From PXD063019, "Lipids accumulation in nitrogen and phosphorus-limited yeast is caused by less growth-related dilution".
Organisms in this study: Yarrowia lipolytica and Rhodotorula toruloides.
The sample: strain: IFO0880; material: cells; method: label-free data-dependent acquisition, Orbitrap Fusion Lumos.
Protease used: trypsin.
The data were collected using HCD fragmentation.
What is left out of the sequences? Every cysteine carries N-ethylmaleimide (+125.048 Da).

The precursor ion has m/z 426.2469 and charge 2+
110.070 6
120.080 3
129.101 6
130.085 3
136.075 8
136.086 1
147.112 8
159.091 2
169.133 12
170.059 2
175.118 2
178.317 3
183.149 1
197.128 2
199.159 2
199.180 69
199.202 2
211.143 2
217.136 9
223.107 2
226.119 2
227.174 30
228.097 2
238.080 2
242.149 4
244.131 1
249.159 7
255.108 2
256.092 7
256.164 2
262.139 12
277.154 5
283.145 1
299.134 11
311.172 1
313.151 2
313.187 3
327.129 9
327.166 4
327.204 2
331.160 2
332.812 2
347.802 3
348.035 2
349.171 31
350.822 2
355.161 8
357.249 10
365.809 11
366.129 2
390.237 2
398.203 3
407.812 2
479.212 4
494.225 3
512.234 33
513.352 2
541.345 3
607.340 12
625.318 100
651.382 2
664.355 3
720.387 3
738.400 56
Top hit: ILLYSDK
Certainty: high, 95%
Elemental formula: C40H66N8O12 | Explained intensity: 70% | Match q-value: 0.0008 | Residues the ladder does not order: none
Fragment assignments: 147.112 is y1, 262.139 is y2, 349.171 is y3, 512.234 is y4, 625.318 is y5, 738.400 is y6, 227.174 is b2, 129.101 is y1-H2O, 130.085 is y1-NH3, 244.131 is y2-H2O, 331.160 is y3-H2O, 494.225 is y4-H2O, 720.387 is y6-H2O, 199.180 is a2, 249.159 is internal LY-CO, 277.154 is internal LY, 366.129 is internal YSD, 390.237 is internal LLY, 479.212 is internal LYSD, 136.075 is imm. Y